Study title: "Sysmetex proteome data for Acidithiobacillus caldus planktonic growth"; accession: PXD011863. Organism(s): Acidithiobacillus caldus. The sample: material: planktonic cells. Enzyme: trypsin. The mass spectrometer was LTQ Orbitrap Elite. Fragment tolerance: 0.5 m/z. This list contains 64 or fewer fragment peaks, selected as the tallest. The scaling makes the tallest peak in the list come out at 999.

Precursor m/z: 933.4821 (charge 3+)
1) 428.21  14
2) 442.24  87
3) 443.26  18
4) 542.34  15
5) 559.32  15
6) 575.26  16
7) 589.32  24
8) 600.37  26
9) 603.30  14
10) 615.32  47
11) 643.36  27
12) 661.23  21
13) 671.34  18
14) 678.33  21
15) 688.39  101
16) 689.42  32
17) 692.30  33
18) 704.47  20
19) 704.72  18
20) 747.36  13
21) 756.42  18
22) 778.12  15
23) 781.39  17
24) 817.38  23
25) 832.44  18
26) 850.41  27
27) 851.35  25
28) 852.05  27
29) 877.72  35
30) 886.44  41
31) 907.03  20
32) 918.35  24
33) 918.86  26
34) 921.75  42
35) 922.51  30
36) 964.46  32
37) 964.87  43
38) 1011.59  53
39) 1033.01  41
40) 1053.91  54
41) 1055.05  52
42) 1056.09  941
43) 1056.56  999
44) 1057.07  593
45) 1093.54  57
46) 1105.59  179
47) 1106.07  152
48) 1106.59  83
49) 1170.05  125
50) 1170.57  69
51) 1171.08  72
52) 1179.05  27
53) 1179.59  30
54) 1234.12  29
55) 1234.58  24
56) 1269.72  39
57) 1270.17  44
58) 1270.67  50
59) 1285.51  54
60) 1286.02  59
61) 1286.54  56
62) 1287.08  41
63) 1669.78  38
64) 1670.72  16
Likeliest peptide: LFAQEVPEIANGMIEIMGAARDPGLR
Chance of being right: 0.90
Modified residues: none | Chemical formula: C122H200N34O37S2 | Intensity explained: 33% | Order taken from the database: L1-A3, Q4-E5, P7-I14, E15-D22, P23-R26
Ion assignments: y4 (442.24); y12 (1285.51); y12^2+ (643.36); y20^2+ (1056.09); y21^2+ +V (1105.59); y23^2+ +QE (1234.12); b5 (589.32); b6 +V (688.39); b22^2+ (1179.05); y22^2+ or b22-H2O^2+ (1170.05); y4 13C (443.26); b6 13C (689.42)